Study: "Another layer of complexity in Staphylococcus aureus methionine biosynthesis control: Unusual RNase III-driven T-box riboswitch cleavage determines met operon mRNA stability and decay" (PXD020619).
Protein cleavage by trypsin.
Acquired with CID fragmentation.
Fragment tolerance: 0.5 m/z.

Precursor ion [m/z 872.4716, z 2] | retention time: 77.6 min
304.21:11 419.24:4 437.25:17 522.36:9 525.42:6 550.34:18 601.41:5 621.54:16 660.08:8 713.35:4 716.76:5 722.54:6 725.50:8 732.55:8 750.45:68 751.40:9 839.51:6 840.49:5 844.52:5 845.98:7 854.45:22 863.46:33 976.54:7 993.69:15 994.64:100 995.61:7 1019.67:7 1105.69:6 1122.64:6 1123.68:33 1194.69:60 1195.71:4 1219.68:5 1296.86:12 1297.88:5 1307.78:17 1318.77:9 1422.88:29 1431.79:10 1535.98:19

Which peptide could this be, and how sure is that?
HAIDIAEPGDTVVLASK(+8) [near certain]

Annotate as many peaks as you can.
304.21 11 b3-H2O
419.24 4 b4-H2O
437.25 17 b4
522.36 9 a5
525.42 6 y5
550.34 18 b5
601.41 5 ?
621.54 16 b6
660.08 8 b13^2+
713.35 4 ?
716.76 5 ?
722.54 6 a7
725.50 8 y7
732.55 8 b7-H2O
750.45 68 b7
751.40 9 b7 M+1
839.51 6 ?
840.49 5 ?
844.52 5 ?
845.98 7 ?
854.45 22 ?
863.46 33 precursor-H2O^2+
976.54 7 y10-H2O
993.69 15 ?
994.64 100 y10
995.61 7 y10 M+1
1019.67 7 b10
1105.69 6 y11-H2O
1122.64 6 ?
1123.68 33 y11
1194.69 60 y12
1195.71 4 y12 M+1
1219.68 5 b12
1296.86 12 ?
1297.88 5 ?
1307.78 17 y13
1318.77 9 b13
1422.88 29 y14
1431.79 10 b14
1535.98 19 y15

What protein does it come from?
UDP-N-acetylmuramoyl-L-alanyl-D-glutamate--L-lysine ligase (murE, P65479), residues 441 to 457.

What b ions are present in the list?
b4, b5, b6, b7, b10, b12, b13 and b14.